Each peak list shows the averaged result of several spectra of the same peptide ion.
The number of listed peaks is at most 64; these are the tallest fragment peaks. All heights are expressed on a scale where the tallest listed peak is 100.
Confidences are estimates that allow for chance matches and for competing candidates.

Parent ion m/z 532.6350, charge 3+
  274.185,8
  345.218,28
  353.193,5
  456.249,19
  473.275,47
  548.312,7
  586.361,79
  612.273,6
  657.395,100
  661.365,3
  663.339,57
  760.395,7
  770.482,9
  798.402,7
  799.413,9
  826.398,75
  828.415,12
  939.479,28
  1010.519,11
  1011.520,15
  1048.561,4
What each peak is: y2 (274.19); y3 (345.22); y4 (473.28); y5 (586.36); y6 (657.40); y7 (770.48); y9 (1048.56); b5 (548.31); b6 (663.34); b7 (826.40); b8 (939.48); b9 (1010.52); y4-NH3 (456.25); a7 (798.40)
Proposed sequence: TLHPVDYLALQAVR - 0.99
Mods: none
Calculated mass: 1594.8831 Da
Bonds covered: 8 of 13
Stretches of unproven order: T1-V5, V13-R14

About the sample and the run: The sample comes from Zea mays. Peptide fragmentation: CID.